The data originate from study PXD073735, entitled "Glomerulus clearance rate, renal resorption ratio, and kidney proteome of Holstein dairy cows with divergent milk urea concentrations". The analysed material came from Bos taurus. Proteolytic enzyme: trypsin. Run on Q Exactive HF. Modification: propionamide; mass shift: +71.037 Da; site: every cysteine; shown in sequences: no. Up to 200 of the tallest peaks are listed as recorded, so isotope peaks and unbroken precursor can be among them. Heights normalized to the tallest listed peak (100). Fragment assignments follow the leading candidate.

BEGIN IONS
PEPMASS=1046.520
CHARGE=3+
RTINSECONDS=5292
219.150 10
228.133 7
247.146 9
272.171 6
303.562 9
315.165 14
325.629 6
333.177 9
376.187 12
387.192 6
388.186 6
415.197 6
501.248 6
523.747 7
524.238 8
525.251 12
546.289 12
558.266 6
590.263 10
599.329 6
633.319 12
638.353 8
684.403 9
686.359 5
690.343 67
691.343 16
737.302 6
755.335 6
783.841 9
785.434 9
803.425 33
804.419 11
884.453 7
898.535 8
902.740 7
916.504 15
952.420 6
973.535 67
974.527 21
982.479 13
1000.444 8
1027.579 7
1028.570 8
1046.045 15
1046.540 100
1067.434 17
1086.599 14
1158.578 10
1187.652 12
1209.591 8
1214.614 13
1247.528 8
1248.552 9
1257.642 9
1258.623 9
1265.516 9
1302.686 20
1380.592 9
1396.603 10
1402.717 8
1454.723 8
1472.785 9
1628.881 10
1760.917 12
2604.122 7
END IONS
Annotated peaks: y3 +EGK (333.177), y5 +NV (546.289), y6 +S (633.319), y7 +G (690.343), y8 +L (803.425), y9 +I (916.504), y10 +G (973.535), y11 +I (1086.599), y12 +T (1187.652), y13 +D (1302.686), y15 +AV (1472.785), y17 +GV (1628.881), b2 +VF (247.146), b3 +E (376.187), b6 +MTE (737.302), b8 +SQ (952.420), b9 +D (1067.434), b11 +PT (1265.516), b12 +M (1396.603), y3-H2O (315.165), b5-H2O (590.263), b11-H2O (1247.528), a2 (219.150), internal-GVA (228.133), y7 isotope (691.343)
Putative IDs: {"VFEMTESQDPTMIGVAVDTIGILGSNVEGK": "99%"}
Molecular formula: C135H221N33O48S2
Monoisotopic mass: 3136.5308 Da
Share of listed intensity explained: 49%
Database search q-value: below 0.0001
Protein's organism: Bos taurus
Measured neutral mass: 3136.538 Da
Order not fixed by the main ion series: V1-F2, M4-E6, S7-Q8, P10-T11, G14-V15, A16-V17, N26-V27, E28-K30